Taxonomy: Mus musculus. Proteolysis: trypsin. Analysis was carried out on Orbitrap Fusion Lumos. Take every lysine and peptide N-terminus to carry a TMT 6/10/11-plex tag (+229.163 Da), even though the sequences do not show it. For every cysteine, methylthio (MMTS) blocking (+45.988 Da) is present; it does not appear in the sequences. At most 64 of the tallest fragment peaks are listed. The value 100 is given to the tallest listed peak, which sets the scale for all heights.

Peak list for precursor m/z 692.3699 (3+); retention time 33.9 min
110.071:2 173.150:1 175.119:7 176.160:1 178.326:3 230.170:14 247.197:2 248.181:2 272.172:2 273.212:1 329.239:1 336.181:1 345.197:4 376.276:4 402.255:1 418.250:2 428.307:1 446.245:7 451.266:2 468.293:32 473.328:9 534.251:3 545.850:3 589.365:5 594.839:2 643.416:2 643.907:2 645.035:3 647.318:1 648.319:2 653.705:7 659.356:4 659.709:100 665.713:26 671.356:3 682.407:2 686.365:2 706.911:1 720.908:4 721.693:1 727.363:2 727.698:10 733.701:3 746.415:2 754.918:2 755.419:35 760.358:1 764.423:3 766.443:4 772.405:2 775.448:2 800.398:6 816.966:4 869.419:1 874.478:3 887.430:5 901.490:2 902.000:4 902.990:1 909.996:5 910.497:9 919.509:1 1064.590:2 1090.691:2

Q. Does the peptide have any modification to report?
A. Yes. Present: phosphorylation on S10.

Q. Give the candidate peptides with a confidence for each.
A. DTPQESPVKS[+79.9663]PPVR (near certain, 99%)

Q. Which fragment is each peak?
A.
| m/z | ion |
|---|---|
| 659.71 | parent-H3PO4+++ |
| 755.42 | b10-H3PO4++ |
| 468.29 | y4+ |
| 230.17 | whole tag |
| 175.12 | y1+ |
| 446.25 | b2+ |
| 800.40 | b5+ |
| 589.37 | y9-H3PO4++ |
| 887.43 | b6+ |
| 345.20 | b1+ |
| 766.44 | y12-H3PO4++ |
| 720.91 | b9++ |
| 902.00 | b13-H3PO4++ |
| 816.97 | y13-H3PO4++ |
| 671.36 | b4+ |
| 545.85 | y8-H3PO4++ |
| 686.37 | parent-H2O+++ |
| 594.84 | y8++ |
| 772.41 | a5+ |
| 418.25 | a2+ |
| 451.27 | y4-NH3+ |
| 1090.69 | y8-H3PO4+ |
| 869.42 | b6-H2O+ |

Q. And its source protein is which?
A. Transforming acidic coiled-coil-containing protein 2 (Tacc2, Q9JJG0), residues 754 to 767.

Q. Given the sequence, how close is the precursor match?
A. The mass error is +0.6 ppm, as the calculated m/z is 692.3695.

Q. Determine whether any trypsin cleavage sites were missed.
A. Yes: after K9 (1 in all).